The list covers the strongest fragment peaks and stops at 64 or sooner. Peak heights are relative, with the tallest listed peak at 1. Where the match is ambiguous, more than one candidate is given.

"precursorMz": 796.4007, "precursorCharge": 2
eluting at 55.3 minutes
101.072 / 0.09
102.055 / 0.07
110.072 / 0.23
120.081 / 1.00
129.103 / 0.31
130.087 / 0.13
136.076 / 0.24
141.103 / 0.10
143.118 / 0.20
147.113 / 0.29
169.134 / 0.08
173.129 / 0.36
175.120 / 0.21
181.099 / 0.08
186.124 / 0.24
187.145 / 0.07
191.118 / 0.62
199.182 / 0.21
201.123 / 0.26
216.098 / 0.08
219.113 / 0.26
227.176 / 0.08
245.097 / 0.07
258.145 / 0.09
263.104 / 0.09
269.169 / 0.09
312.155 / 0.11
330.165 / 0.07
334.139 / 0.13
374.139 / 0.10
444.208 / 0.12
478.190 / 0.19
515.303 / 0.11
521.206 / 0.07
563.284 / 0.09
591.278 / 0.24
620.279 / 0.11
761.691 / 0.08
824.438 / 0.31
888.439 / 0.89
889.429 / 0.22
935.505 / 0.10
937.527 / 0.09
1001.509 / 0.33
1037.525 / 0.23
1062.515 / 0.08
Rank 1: AFDSGIIPM(+15.99)EFVNK(+8.01) 0.99
Chemical formula: C66[13C]6H110N14[15N]2O22S; Precursor error: +1.6 ppm; Bond coverage: 7 of 13; Precursor neutral mass: 1590.787 Da; Residues whose order the peaks leave open: A1-F2, S4-G5, P8-E10, F11-V12, N13-K14
Ions assigned:
269.169 y2
515.303 y4
888.439 y7
1001.509 y8
219.113 b2
334.139 b3
478.190 b5
591.278 b6
824.438 y7-CH4SO
937.527 y8-CH4SO
191.118 a2
563.284 a6
199.182 internal-II-CO
227.176 internal-II
258.145 internal-SGI
263.104 internal-FD
374.139 internal-PM(+15.99)E
521.206 internal-PM(+15.99)EF
102.055 imm. E
120.081 imm. F

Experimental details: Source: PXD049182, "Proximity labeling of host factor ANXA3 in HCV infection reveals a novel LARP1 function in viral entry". SILAC-labeled Huh7.5 cells, biotin labeling, streptavidin pull-down of mixed light/heavy lysates, SDS-PAGE and in-gel trypsin digestion; nanoAcquity C18 60 min gradient, Q Exactive DDA top15 HCD. Recorded for this sample: organism: Homo sapiens; hepatitis C virus; strain: Huh7.5; material: cell lysate streptavidin pull-down; extract: biotinylated proteins, streptavidin enrichment, in-gel trypsin digest. The digest was prepared with trypsin. The instrument in this experiment was Q Exactive; ions were fragmented by HCD.